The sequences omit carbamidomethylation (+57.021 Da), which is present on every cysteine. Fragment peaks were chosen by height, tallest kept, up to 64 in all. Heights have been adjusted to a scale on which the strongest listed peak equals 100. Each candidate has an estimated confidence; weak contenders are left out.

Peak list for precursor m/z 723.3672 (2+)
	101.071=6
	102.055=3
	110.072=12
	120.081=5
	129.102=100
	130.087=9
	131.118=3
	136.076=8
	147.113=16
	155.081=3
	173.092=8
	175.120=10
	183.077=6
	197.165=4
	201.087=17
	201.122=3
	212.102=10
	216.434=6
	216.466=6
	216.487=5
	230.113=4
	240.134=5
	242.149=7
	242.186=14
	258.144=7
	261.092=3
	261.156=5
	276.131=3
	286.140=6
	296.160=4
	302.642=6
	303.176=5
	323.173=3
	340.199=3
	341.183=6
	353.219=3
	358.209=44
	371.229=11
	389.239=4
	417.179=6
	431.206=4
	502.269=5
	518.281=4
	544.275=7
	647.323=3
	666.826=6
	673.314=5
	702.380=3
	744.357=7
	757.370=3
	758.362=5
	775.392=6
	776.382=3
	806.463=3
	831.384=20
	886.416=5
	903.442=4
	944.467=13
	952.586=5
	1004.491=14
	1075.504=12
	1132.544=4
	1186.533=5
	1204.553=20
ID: LKEMLSAEGEPNK [secure]
Molecular formula: C61H104N16O22S | Error: -2.3 ppm | Intensity explained: 57% | Cleavages seen: 11 of 12 | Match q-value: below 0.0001 | Taxon: Echinococcus multilocularis | Observed mass: 1444.720 Da | Order taken from the database: G9-E10
Fragment matches:
129.102 → y1-H2O
358.209 → y3
1204.553 → y11
831.384 → y8
147.113 → y1
242.186 → b2
944.467 → y9
1075.504 → y10
371.229 → b3
130.087 → y1-NH3
544.275 → y5
744.357 → y7
341.183 → y3-NH3
666.826 → y12++
673.314 → y6
261.156 → y2
502.269 → b4
1186.533 → y11-H2O
340.199 → y3-H2O
353.219 → b3-H2O
102.055 → immonium E
702.380 → b6

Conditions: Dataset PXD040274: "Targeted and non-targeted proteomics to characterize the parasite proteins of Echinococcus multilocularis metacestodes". The sample material stems from Echinococcus multilocularis. Recorded for this sample: material: metacestode vesicle tissue; method: nanoLC C18, Q Exactive, data-dependent label-free. Cleaved with trypsin. Fragmentation type: HCD.